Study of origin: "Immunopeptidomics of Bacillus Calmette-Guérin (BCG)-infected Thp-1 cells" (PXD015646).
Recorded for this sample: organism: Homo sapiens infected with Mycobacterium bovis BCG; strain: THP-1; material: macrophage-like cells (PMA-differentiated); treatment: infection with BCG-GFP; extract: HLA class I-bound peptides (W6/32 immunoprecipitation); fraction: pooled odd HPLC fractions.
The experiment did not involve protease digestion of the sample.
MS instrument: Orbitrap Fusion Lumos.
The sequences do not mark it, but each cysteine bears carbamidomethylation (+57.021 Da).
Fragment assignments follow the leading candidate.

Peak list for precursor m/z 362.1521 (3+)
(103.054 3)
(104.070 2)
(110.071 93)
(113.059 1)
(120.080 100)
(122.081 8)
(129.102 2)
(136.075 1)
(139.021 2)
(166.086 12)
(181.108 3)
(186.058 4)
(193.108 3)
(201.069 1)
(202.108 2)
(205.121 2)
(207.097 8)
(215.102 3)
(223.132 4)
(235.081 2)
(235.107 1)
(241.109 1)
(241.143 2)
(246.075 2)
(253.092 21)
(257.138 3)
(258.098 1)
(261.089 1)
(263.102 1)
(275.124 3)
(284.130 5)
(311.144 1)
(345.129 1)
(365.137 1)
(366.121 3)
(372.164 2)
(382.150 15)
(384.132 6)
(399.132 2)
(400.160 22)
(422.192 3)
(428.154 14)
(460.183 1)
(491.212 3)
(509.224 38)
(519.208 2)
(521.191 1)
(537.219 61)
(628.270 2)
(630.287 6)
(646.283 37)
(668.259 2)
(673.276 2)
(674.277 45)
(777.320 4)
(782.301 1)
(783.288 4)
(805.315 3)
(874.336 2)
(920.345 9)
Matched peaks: 120.080 -> immonium F; 110.071 -> immonium H; 537.219 -> b4; 674.277 -> b5; 509.224 -> a4; 646.283 -> a5; 400.160 -> b3; 253.092 -> b2; 382.150 -> b3-H2O; 166.086 -> y1; 777.320 -> a6; 805.315 -> b6; 275.124 -> internal HH; 422.192 -> internal FHH; 519.208 -> b4-H2O; 668.259 -> y5-NH3; 372.164 -> a3; 235.081 -> b2-H2O; 460.183 -> b7^2; 263.102 -> y2-NH3
Candidate: HDFHHMNF
ID confidence: secure
Mods: none
Calculated monoisotopic mass: 1083.4345 Da
Intensity explained: 79%
Cleavages seen: 6 of 7
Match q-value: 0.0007
Protein: Methylsterol monooxygenase 1 (MSMO1, Q15800)